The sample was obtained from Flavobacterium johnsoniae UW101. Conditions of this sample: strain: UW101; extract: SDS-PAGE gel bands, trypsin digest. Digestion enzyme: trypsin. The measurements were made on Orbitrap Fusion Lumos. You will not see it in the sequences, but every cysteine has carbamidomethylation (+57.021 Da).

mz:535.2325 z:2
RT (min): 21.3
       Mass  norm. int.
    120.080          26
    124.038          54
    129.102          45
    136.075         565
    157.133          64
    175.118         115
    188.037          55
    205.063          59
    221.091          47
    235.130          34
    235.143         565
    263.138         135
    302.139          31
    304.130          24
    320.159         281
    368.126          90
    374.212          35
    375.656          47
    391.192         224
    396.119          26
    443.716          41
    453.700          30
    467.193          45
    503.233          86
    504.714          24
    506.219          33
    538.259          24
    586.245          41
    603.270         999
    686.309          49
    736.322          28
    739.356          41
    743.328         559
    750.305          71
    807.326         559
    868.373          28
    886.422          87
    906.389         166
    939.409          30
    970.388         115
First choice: VYGM(ox)PDSER
Probability: 99%
Modifications: oxidation on M4
Elemental formula: C44H68N12O17S
Calculated mass: 1068.4546 Da
Cleavages seen: 7 of 8
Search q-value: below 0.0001
From protein: SprE (sprE, A1E5T9)
Residues: 412-420
Species: Flavobacterium johnsoniae
Neutral mass: 1068.450 Da
Labelled peaks:
  603.270 y5
  136.075 imm(Y)
  235.143 a2
  743.328 y7-CH4SO
  807.326 y7
  320.159 b3
  391.192 y3
  906.389 y8-CH4SO
  263.138 b2
  970.388 y8
  175.118 y1
  368.126 internal YGM(ox)
  503.233 precursor-CH4SO^2+
  750.305 y6
  205.063 internal GM(ox)
  686.309 y6-CH4SO
  375.656 y6^2+
  221.091 internal YG
  467.193 b4
  586.245 y5-NH3
  506.219 y4
  302.139 y5^2+